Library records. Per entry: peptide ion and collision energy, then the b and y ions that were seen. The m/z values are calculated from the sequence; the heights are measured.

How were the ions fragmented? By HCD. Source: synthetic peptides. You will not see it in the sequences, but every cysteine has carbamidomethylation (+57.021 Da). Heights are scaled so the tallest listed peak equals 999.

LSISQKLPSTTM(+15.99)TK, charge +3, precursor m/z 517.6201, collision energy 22
147.113 43 y1+
201.123 359 b2+
299.149 10 y5++
314.207 16 b3+
329.200 31 b6++
385.742 101 b7++
391.192 392 y7++
401.239 20 b4+
434.269 22 b8++
447.734 19 y8++
477.785 11 b9++
511.781 67 y9++
529.298 32 b5+
575.810 113 y10++
597.291 54 y5+
619.326 952 y11++
657.393 144 b6+
675.869 999 y12++
684.323 97 y6+
719.385 742 y13++
770.477 150 b7+
781.376 451 y7+
894.460 41 y8+
1022.555 12 y9+

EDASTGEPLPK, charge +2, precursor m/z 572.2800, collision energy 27
147.113 402 y1+
244.166 899 y2+
245.077 480 b2+
316.114 265 b3+
403.146 90 b4+
414.727 122 y8++
454.302 441 y4+
640.366 999 y6+
741.414 931 y7+
828.446 625 y8+
899.483 470 y9+

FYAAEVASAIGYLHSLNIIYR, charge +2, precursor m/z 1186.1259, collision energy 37
175.119 191 y1+
311.139 697 b2+
338.182 175 y2+
382.176 852 b3+
451.266 154 y3+
453.213 260 b4+
564.350 67 y4+
582.256 214 b5+
678.393 230 y5+
681.324 112 b6+
752.361 47 b7+
791.477 147 y6+
839.393 54 b8+
878.509 400 y7+
910.430 37 b9+
1015.568 563 y8+
1128.652 300 y9+
1291.716 257 y10+
1348.737 999 y11+
1461.821 430 y12+
1532.858 266 y13+
1619.890 471 y14+
1690.927 401 y15+
1789.996 131 y16+
1919.039 82 y17+
1990.076 32 y18+

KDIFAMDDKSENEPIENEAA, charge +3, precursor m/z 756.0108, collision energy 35
161.092 999 y2+
244.129 534 b2+
288.163 57 b5++
357.213 622 b3+
504.282 331 b4+
575.319 483 b5+
697.816 230 b12++
706.359 326 b6+
762.338 634 b13++
810.864 449 b14++
821.386 178 b7+
867.406 326 b15++
931.927 239 b16++
936.413 166 b8+
988.949 206 b17++
1053.470 101 b18++

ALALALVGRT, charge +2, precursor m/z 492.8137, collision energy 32
120.066 871 y1+
185.128 657 b2+
256.166 562 b3+
333.188 261 y3+
432.257 300 y4+
545.341 473 y5+
616.378 999 y6+
729.462 400 y7+
800.499 611 y8+

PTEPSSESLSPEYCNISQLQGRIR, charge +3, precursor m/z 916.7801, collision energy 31
175.119 170 y1+
199.108 144 b2+
328.150 155 b3+
754.394 91 y12++
867.441 282 y14++
910.957 251 y15++
967.499 153 y16++
1011.015 275 y17++
1075.537 151 y18++
1119.053 89 y19++
1162.569 179 y20++
1211.095 999 y21++
1275.616 212 y22++
1326.140 101 y23++

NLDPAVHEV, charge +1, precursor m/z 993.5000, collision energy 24
384.188 612 y3+
483.256 172 y4+
610.320 196 b6+
651.346 999 y6+
747.378 361 b7+
766.373 212 y7+
876.421 390 b8+

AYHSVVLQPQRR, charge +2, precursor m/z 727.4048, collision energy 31
175.119 999 y1+
372.167 375 b3+
459.199 316 b4+
541.825 136 y9++
556.331 230 y4+
558.267 164 b5+
610.355 402 y10++
657.336 289 b6+
770.420 172 b7+
896.542 166 y7+
898.478 166 b8+
1279.691 307 b11+

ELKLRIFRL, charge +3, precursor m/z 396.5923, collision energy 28
132.102 26 y1+
218.139 5 y3++
243.134 17 b2+
274.681 7 y4++
288.203 13 y2+
352.732 507 y5++
377.253 2 b6++
409.274 868 y6++
435.271 117 y3+
450.787 11 b7++
473.321 999 y7++
484.313 5 b4+
528.837 125 b8++
529.863 178 y8++
548.355 69 y4+
704.457 2 y5+
900.567 2 b7+

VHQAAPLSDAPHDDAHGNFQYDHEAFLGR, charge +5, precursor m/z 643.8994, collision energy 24
175.119 16 y1+
218.619 3 b4++
232.140 41 y2+
237.135 999 b2+
246.650 5 y4++
254.137 37 b5++
302.664 303 b6++
345.224 25 y3+
346.690 5 y6++
359.206 62 b7++
365.193 288 b3+
402.722 60 b8++
415.219 150 y7++
436.230 122 b4+
460.235 107 b9++
461.554 6 y11+++
472.733 15 y8++
492.293 97 y4+
495.754 48 b10++
507.267 589 b5+
554.265 44 y9++
554.925 62 b16+++
563.330 228 y5+
564.262 65 y14+++
573.933 35 b17+++
587.941 503 y15+++
604.320 38 b6+
611.947 33 b18+++
618.294 37 y10++
626.284 69 y16+++
660.970 8 b19+++
664.626 45 y17+++
670.323 10 b13++
691.828 79 y11++
692.373 109 y6+
703.656 17 b20+++
710.312 166 y18+++
717.404 86 b7+
727.837 194 b14++
742.663 772 y19+++
748.849 61 y12++
763.355 63 b15++
766.342 183 y20+++
777.360 229 y13++
796.353 59 b22+++
804.436 7 b8+
804.684 195 y21+++
829.432 35 y7+
833.695 549 y22+++
842.039 7 b23+++
845.890 23 y14++
871.390 115 y23+++
881.408 19 y15++
903.741 296 y24+++
919.463 98 b9+
927.420 89 y25+++
938.922 19 y16++
944.458 21 y8+
951.099 8 y26+++
990.500 55 b10+
996.435 28 y17++
1107.522 14 y9+
1113.491 25 y19++
1149.010 6 y20++
1206.523 6 y21++
1235.580 8 y10+
1250.039 9 y22++

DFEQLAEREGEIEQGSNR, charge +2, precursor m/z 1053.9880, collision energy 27
175.119 76 y1+
392.145 27 b3+
433.215 46 y4+
520.204 43 b4+
561.274 222 y5+
633.288 35 b5+
637.808 238 y11++
690.317 41 y6+
704.325 36 b6+
737.848 31 y13++
794.390 43 y14++
803.401 98 y7+
833.368 36 b7+
858.419 264 y15++
922.940 47 y16++
989.465 185 y9+
989.469 185 b8+
996.474 999 y17++
1118.507 173 y10+
1118.511 173 b9+
1304.575 100 b11+
1417.659 32 b12+
1546.702 182 b13+
1674.761 23 b14+
1932.857 28 b17+